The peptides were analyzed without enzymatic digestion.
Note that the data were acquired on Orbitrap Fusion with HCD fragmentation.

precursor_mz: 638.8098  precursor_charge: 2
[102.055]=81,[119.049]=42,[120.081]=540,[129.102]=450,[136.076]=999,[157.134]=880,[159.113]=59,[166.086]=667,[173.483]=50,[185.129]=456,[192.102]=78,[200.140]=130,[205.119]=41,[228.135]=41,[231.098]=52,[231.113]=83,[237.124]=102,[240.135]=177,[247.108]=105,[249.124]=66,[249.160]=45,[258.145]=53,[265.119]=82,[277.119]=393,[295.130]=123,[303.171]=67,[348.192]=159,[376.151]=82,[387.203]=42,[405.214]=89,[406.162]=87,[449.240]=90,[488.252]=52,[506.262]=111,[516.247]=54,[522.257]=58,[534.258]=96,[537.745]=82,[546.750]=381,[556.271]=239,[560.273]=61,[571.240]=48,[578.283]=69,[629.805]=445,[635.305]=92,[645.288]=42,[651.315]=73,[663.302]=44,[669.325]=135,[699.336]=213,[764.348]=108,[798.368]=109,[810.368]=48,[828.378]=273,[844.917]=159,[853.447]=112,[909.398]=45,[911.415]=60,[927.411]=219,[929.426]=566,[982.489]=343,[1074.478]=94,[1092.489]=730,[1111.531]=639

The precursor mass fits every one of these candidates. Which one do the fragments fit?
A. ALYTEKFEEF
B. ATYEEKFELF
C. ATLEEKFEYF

Which one? A, ALYTEKFEEF.

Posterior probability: 0.99
Interpreted peaks: 102.055 [E immonium] | 120.081 [F immonium] | 136.076 [Y immonium] | 157.134 [a2] | 166.086 [y1] | 185.129 [b2] | 231.098 [internal TE] | 237.124 [internal YT-28] | 240.135 [internal EK-18] | 247.108 [internal YT-18] | 258.145 [internal EK] | 265.119 [internal YT] | 277.119 [y2-18] | 295.130 [y2] | 348.192 [b3] | 387.203 [internal EKF-18] | 405.214 [internal EKF] | 406.162 [y3-18] | 449.240 [b4] | 506.262 [internal TEKF] | 522.257 [internal YTEK] | 534.258 [internal EKFE] | 537.745 [y8-18^2+] | 546.750 [y8^2+] | 556.271 [b9^2+] | 560.273 [b5-18] | 571.240 [y4] | 578.283 [b5] | 629.805 [p-18^2+] | 699.336 [y5] | 810.368 [y6-18] | 828.378 [y6] | 853.447 [b7] | 911.415 [y7-18] | 929.426 [y7] | 982.489 [b8] | 1074.478 [y8-18] | 1092.489 [y8] | 1111.531 [b9]